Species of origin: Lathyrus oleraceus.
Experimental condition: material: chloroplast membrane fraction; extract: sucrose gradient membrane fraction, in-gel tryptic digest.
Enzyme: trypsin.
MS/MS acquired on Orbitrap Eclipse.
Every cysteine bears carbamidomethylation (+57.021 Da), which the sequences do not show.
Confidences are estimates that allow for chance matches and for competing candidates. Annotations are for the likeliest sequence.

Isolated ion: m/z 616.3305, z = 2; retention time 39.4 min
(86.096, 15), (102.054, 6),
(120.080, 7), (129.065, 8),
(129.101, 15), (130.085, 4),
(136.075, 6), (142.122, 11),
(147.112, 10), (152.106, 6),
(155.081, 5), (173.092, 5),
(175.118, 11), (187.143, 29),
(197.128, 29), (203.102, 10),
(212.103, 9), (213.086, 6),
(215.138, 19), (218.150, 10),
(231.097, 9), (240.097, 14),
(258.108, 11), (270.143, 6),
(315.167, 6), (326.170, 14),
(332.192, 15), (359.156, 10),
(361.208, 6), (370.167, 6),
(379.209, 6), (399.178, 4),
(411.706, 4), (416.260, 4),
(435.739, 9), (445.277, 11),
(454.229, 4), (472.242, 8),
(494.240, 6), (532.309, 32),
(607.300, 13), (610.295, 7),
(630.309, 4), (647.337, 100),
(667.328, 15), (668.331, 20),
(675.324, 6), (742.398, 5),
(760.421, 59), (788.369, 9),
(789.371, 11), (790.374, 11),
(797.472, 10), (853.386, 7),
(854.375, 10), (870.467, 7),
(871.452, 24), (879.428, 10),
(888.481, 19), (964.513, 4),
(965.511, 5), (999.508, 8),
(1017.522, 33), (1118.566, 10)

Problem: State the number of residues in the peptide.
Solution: Residue count: 11.

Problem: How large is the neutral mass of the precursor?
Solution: By the relation M = (m/z − 1.00728) × 2, M is 1230.646 Da.

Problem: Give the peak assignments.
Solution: imm(L/I) (86.096) | imm(E) (102.054) | y_1-H2O (129.101) | y_1-NH3 (130.085) | y_1 (147.112) | a_2 (187.143) | b_2-H2O (197.128) | internal-TE-CO (203.102) | internal-TE-H2O (213.086) | b_2 (215.138) | y_2 (218.150) | internal-TE (231.097) | internal-EQ-H2O (240.097) | internal-EQ (258.108) | y_3-NH3 (315.167) | b_3-H2O (326.170) | y_3 (332.192) | internal-TEQ (359.156) | y_8-H2O^2 (435.739) | y_4 (445.277) | b_4-H2O (454.229) | b_4 (472.242) | y_5 (532.309) | y_6-NH3 (630.309) | y_6 (647.337) | y_7 (760.421) | y_8-H2O (870.467) | y_8-NH3 (871.452) | y_8 (888.481) | y_9-H2O (999.508) | y_9 (1017.522) | y_10 (1118.566)

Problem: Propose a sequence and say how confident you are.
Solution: LTEQLN(deam)SLNAK
Confidence: almost certain, 99%

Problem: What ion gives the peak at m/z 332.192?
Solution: The ion y_3 accounts for m/z 332.192: the last 3 residues (NAK), charge 1+.

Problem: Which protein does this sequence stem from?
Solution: ATP-dependent zinc metalloprotease FTSH 12 (KIW84_044279, A0A9D4XHG0, Pisum sativum), residues 288 to 298.